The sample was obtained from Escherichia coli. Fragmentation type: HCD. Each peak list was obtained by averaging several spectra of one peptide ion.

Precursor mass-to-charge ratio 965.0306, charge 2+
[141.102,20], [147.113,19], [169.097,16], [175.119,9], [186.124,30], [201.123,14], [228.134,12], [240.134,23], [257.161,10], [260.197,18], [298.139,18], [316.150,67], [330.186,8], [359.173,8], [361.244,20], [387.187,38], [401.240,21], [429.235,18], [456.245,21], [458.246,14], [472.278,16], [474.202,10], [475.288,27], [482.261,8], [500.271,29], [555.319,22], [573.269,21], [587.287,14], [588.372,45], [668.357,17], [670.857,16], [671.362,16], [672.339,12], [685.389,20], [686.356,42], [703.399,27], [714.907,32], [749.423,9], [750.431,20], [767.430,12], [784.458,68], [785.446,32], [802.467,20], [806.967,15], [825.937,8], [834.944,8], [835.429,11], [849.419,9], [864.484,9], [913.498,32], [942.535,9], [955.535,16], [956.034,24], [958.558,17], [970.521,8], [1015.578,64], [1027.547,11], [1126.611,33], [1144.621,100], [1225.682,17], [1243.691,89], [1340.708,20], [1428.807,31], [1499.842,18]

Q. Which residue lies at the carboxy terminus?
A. K = lysine.

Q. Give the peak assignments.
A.
y1 147.113
y2 260.197
y3 361.244
y4 475.288
y5 588.372
y6 703.399
y7 802.467
y9 958.558
y10 1015.578
y11 1144.621
y12 1243.691
b2 201.123
b3 316.150
b4 429.235
b5 500.271
b7 785.446
b16²⁺ 835.429
y6-H2O 685.389
y7-H2O 784.458
y11-H2O 1126.611
y12-H2O 1225.682
b3-H2O 298.139
b5-H2O 482.261
b6-H2O 668.357
b7-H2O 767.430
a4 401.240
a5 472.278
precursor-H2O²⁺ 956.034
int. LN 228.134
int. SDLA 387.187

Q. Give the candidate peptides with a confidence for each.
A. LSDLAK(cm)VEGGVVDLNTLK (very high, 99%)

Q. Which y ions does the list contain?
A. y1, y2, y3, y4, y5, y6, y7, y9, y10, y11 and y12.

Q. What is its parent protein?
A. Large ribosomal subunit protein uL15 (rplO, P02413), residues 79 to 96.

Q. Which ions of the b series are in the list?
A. b2, b3, b4, b5, b7 and b16.